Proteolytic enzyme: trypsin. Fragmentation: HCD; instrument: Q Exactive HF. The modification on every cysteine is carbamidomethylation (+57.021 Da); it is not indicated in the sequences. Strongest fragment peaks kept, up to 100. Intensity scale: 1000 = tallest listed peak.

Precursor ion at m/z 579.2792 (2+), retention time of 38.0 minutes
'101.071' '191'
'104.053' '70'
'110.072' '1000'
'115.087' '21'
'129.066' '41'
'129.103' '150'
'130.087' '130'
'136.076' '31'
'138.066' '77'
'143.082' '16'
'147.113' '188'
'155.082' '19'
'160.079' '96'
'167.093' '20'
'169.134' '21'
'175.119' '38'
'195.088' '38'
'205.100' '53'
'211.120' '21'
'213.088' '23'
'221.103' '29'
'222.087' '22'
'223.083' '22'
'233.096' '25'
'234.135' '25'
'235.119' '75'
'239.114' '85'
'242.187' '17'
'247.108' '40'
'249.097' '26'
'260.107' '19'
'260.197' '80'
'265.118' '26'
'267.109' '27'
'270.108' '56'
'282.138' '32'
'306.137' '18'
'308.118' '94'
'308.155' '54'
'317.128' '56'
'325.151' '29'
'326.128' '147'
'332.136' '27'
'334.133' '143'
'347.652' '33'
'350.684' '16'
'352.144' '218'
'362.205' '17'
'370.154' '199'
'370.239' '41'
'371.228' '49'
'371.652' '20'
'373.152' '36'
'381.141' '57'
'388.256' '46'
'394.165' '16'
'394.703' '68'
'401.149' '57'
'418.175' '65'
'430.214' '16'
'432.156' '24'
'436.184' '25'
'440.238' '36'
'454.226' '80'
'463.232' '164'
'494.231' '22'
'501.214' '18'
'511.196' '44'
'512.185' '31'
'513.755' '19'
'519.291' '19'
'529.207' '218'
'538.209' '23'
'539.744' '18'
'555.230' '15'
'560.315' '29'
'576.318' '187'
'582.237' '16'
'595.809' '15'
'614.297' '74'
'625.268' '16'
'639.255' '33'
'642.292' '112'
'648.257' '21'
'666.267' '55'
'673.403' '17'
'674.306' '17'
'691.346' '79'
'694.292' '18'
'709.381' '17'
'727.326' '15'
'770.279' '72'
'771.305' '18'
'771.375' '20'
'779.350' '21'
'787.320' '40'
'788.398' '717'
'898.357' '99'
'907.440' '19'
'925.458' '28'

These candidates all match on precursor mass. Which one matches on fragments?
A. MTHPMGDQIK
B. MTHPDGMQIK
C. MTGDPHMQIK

B, sequence MTHPDGMQIK.

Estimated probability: 99%
Annotation:
* 101.071 = immonium Q
* 104.053 = immonium M
* 110.072 = immonium H
* 129.103 = y1-18
* 130.087 = y1-17
* 147.113 = y1
* 205.100 = a2
* 211.120 = int(TH-28)
* 213.088 = int(PD)
* 221.103 = int(TH-18)
* 233.096 = b2
* 235.119 = int(HP)
* 239.114 = int(TH)
* 242.187 = y2-18
* 260.107 = int(MQ)
* 260.197 = y2
* 270.108 = int(PDG)
* 317.128 = int(GMQ)
* 352.144 = b3-18
* 370.154 = b3
* 371.228 = y3-17
* 388.256 = y3
* 394.703 = y7(2+)
* 401.149 = int(PDGM)
* 430.214 = int(GMQI)
* 432.156 = int(DGMQ)
* 454.226 = y8-18(2+)
* 463.232 = y8(2+)
* 513.755 = y9(2+)
* 519.291 = y4
* 529.207 = int(PDGMQ)
* 576.318 = y5
* 582.237 = b5
* 639.255 = b6
* 642.292 = int(PDGMQI)
* 691.346 = y6
* 771.375 = y7-17
* 788.398 = y7
* 898.357 = b8
* 907.440 = y8-18
* 925.458 = y8